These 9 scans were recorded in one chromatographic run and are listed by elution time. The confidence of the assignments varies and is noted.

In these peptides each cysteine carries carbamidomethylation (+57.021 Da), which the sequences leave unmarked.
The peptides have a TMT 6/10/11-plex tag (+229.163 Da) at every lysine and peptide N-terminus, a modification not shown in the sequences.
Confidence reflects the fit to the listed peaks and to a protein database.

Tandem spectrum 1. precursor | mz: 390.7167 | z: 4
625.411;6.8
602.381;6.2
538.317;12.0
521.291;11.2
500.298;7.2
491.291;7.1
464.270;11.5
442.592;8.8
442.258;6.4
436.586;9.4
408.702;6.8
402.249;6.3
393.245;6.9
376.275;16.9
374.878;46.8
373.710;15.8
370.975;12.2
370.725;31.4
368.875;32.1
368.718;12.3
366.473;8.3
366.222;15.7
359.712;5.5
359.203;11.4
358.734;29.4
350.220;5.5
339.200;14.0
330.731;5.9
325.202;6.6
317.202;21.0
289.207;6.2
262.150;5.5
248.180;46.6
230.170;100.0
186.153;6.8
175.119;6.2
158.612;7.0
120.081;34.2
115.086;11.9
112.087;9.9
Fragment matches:
376.275,y1 +K
358.734,y4²⁺ +PSR
317.202,b1 +S
464.270,b2 +F
521.291,b3 +G
339.200,b4²⁺ +R
602.381,y3-NH3
350.220,y4-NH3²⁺
393.245,y5-H3PO4²⁺
373.710,b5-H3PO4²⁺
289.207,a1
366.222,precursor-H3PO4⁴⁺
112.087,imm(R-NH3)
120.081,imm(F)
230.170,tag ion
366.473,precursor-H3PO4⁴⁺ isotope
Leading candidate: SFGRS[Phospho]PSRK - 99%
Calculated monoisotopic mass: 1558.8387 Da | Bonds covered: 6 of 8 | Protein match: Zinc finger C3H1 domain-containing protein (ZFC3H1, O60293) | Observed mass: 1558.838 Da

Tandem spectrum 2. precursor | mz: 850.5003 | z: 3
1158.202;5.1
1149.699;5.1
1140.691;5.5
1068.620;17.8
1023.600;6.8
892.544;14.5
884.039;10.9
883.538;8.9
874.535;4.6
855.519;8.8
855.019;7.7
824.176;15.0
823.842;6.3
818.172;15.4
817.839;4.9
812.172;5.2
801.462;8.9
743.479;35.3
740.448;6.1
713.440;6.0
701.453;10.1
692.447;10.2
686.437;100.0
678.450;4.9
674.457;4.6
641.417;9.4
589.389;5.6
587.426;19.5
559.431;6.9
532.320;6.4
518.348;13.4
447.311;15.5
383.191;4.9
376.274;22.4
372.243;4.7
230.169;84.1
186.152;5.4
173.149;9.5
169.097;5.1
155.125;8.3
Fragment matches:
376.274,y1 +K
447.311,y2 +A
518.348,y3 +A
589.389,y4 +A
686.437,y5 +P
801.462,y6 +D
1068.620,y9 +PAV
713.440,y10²⁺ +K
855.019,y13²⁺ +PSV
587.426,b1 +K
674.457,b2 +S
743.479,b3-H3PO4
372.243,b3-H3PO4²⁺
692.447,b7-H3PO4²⁺
883.538,b11-H3PO4²⁺
559.431,a1
817.839,precursor-H3PO4³⁺
169.097,int. PA
383.191,int. PAVD
641.417,int. PSVK
230.169,tag ion
855.519,y13²⁺ isotope
884.039,b11-H3PO4²⁺ isotope
Leading candidate: KSS[Phospho]PSVKPAVDPAAAK - 98%
Calculated monoisotopic mass: 2548.4801 Da | Bonds covered: 11 of 15 | Protein match: Anamorsin (CIAPIN1, Q6FI81) | Observed mass: 2548.479 Da

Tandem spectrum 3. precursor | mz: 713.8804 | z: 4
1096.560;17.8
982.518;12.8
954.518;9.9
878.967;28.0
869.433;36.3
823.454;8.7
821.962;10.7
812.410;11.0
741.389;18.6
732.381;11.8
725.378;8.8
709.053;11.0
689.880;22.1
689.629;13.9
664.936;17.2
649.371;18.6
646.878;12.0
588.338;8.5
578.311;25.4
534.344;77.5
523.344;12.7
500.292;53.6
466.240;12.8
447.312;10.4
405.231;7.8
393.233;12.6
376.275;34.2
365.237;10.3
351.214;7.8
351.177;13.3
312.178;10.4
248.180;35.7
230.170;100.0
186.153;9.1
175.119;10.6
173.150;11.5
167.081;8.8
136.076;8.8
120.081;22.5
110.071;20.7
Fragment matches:
376.275,y1 +K
447.312,y2 +A
534.344,y3 +S
878.967,y14²⁺
393.233,b1 +Y
578.311,b3 +GQ
725.378,b4 +F
812.410,b5 +S
869.433,b6 +G
982.518,b7 +L
1096.560,b8 +N
732.381,b12²⁺
365.237,a1
954.518,a7
351.214,int. PPR
120.081,imm(F)
136.076,imm(Y)
230.170,tag ion
Leading candidate: YGQFSGLNPGGRPIT[Phospho]PPRNSAK - 55%; alternatively YGQFSGLNPGGRPITPPRNS[Phospho]AK - 45%
Protein match: Serine/threonine-protein phosphatase PP1-alpha catalytic subunit (PPP1CA, P62136) | Observed mass: 2851.492 Da

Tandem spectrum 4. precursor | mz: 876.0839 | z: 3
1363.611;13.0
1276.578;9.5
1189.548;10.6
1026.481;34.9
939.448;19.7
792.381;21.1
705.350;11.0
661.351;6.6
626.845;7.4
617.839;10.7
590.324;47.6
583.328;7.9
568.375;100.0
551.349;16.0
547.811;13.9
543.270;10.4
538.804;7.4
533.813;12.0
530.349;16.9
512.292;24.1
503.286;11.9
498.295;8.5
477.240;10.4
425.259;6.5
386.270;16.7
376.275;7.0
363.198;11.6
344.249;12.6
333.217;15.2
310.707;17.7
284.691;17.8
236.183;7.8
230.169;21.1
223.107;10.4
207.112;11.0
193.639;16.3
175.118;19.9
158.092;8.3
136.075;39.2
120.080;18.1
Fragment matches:
175.118,y1 +R
363.198,y3 +ST
477.240,y4 +N
590.324,y5 +L
705.350,y6 +D
792.381,y7 +S
939.448,y8 +F
1026.481,y9 +S
1189.548,y10 +Y
1276.578,y11 +S
1363.611,y12 +S
386.270,b1 +R
193.639,b1²⁺
158.092,y1-NH3
568.375,b3-H3PO4
284.691,b3-H3PO4²⁺
333.217,b4-H3PO4²⁺
425.259,b6-H3PO4²⁺
512.292,b8-H3PO4²⁺
547.811,b9-H3PO4²⁺
583.328,b10-H3PO4²⁺
626.845,b11-H3PO4²⁺
120.080,imm(F)
136.075,imm(Y)
230.169,tag ion
Leading candidate: RLS[Phospho]PPSSSAASSYSFSDLNSTR - 99%
Calculated monoisotopic mass: 2625.2275 Da | Bonds covered: 12 of 21 | Protein match: Emerin (EMD, P50402) | Observed mass: 2625.230 Da

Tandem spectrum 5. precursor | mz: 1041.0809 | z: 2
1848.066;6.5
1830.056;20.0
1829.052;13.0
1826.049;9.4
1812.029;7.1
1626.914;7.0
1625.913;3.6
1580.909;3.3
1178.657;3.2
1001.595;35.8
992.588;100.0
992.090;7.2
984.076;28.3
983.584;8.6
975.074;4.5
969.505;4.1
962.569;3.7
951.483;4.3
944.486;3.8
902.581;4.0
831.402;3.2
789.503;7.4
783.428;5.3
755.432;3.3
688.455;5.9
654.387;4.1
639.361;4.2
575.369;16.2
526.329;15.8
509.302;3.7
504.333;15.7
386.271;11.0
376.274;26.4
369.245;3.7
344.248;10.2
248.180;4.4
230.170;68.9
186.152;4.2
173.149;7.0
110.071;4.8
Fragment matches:
376.274,y1 +K
504.333,y2 +Q
575.369,y3 +A
688.455,y4 +L
789.503,y5 +T
902.581,y6 +L
386.271,b1 +R
526.329,b3-H3PO4
654.387,b4-H3PO4
783.428,b5-H3PO4
992.090,precursor-H3PO4²⁺
230.170,tag ion
Leading candidate: RAS[Phospho]QEANLLTLAQK - 99%
Calculated monoisotopic mass: 2080.1447 Da | Bonds covered: 7 of 13 | Protein match: Mitotic deacetylase-associated SANT domain protein (MIDEAS, Q6PJG2) | Observed mass: 2080.147 Da

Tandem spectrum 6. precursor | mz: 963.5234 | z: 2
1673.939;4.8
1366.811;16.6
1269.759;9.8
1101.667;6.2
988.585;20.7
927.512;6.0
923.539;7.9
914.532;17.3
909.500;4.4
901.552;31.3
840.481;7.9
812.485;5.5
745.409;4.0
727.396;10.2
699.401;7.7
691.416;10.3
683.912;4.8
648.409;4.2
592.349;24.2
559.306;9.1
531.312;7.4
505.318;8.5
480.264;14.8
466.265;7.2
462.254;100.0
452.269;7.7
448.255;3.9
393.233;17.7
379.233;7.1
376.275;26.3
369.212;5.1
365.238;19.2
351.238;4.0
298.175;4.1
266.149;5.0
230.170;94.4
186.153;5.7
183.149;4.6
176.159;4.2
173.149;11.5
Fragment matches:
376.275,y1 +K
505.318,y2 +E
592.349,y3 +S
691.416,y4 +V
901.552,y6 +PL
988.585,y7 +S
1101.667,y8 +I
1269.759,y10 +PA
1366.811,y11 +P
683.912,y11²⁺
393.233,b1 +Y
462.254,b2-H3PO4
559.306,b3-H3PO4
727.396,b5-H3PO4
840.481,b6-H3PO4
927.512,b7-H3PO4
365.238,a1
914.532,precursor-H3PO4²⁺
266.149,int. PPA
298.175,int. ISP
369.212,int. PAIS
379.233,int. PPAI
466.265,int. PPAIS
230.170,tag ion
Leading candidate: YS[Phospho]PPAISPLVSEK - 99%
Calculated monoisotopic mass: 1925.0317 Da | Bonds covered: 10 of 12 | Protein match: Ubiquitin carboxyl-terminal hydrolase 10 (USP10, Q14694) | Observed mass: 1925.032 Da

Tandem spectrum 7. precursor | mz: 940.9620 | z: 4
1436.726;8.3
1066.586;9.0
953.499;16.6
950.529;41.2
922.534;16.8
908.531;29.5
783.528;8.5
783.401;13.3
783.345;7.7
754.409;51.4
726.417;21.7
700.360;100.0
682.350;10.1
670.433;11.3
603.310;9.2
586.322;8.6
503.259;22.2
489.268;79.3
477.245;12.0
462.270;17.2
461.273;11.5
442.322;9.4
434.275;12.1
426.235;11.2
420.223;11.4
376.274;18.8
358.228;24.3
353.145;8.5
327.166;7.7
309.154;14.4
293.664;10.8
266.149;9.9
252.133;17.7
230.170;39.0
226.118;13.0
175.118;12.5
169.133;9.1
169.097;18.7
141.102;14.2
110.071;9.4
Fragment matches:
175.118,y1 +R
603.310,y5
700.360,y6 +P
358.228,b2 +GA
489.268,b3 +M
586.322,b4 +P
754.409,b6 +PA
950.529,b8 +PV
682.350,y6-H2O
783.401,y7-H3PO4
953.499,y9-H3PO4
1066.586,y10-H3PO4
1436.726,y14-H3PO4
461.273,a3
726.417,a6
922.534,a8
141.102,int. PA-CO
169.097,int. PA
226.118,int. PAG
252.133,int. PPG
266.149,int. PPA
327.166,int. PAGT
420.223,int. PAPPG
462.270,int. PPAPV
230.170,tag ion
Leading candidate: GAMPPAPVPAGTPAPPGPATMMPDGTLGLT[Phospho]PPTTER - 90%
Calculated monoisotopic mass: 3759.8278 Da | Bonds covered: 8 of 35 | Protein match: Non-POU domain-containing octamer-binding protein (NONO, Q15233) | Observed mass: 3759.819 Da

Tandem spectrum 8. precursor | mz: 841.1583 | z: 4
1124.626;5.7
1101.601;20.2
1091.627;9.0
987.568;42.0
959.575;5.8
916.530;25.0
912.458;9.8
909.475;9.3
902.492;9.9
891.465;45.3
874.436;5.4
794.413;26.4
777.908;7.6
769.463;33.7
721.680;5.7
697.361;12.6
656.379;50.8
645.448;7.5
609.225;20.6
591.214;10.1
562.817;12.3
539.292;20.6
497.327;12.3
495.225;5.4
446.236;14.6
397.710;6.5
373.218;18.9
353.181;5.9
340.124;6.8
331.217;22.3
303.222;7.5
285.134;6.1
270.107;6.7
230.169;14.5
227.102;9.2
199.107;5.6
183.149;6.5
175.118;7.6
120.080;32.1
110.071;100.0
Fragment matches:
175.118,y1 +R
373.218,y3 +PT
495.225,y9²⁺
331.217,b1 +T
656.379,b4 +PLD
769.463,b5 +L
916.530,b6 +F
987.568,b7 +A
1124.626,b8 +H
562.817,b8²⁺
777.908,b12²⁺
912.458,b15²⁺ +PGD
721.680,b18³⁺ +HSD
539.292,y5-H3PO4
697.361,y7-H3PO4
794.413,y8-H3PO4
397.710,y8-H3PO4²⁺
891.465,y9-H3PO4
446.236,y9-H3PO4²⁺
1101.601,y11-H3PO4
303.222,a1
959.575,a7
199.107,int. PT
227.102,int. PE
270.107,int. PGD
285.134,int. HF
340.124,int. DHS
353.181,int. PPSA
609.225,int. PGDHSD
110.071,imm(H)
120.080,imm(F)
230.169,tag ion
Leading candidate: TPLDLFAHFGPEPGDHSDPLPPSAPS[Phospho]PTR - 95%
Calculated monoisotopic mass: 3360.6019 Da | Bonds covered: 12 of 28 | Protein match: Zinc finger protein 687 (ZNF687, Q8N1G0) | Observed mass: 3360.604 Da

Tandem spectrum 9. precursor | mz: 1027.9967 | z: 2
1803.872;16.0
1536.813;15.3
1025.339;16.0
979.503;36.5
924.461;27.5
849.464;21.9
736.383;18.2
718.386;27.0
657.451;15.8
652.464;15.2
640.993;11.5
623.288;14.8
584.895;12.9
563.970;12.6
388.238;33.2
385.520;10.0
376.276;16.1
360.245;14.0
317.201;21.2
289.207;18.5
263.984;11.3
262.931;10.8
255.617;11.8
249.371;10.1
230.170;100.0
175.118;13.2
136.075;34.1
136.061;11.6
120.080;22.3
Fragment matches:
175.118,y1 +R
317.201,b1 +S
388.238,b2 +A
736.383,b5 +FSN
849.464,b6 +L
979.503,b7-NH3
289.207,a1
360.245,a2
120.080,imm(F)
136.075,imm(Y)
230.170,tag ion
Leading candidate: SAFSNLFGGEPLS[Phospho]YTR - 45%; alternatively SAFSNLFGGEPLSYT[Phospho]R - 45%
Protein match: Transferrin receptor protein 1 (TFRC, P02786) | Observed mass: 2053.979 Da

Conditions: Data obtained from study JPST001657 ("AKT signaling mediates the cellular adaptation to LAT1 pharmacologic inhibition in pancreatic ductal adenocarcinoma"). The biological source of the sample is Homo sapiens. Digest: trypsin. Instrument = Q Exactive.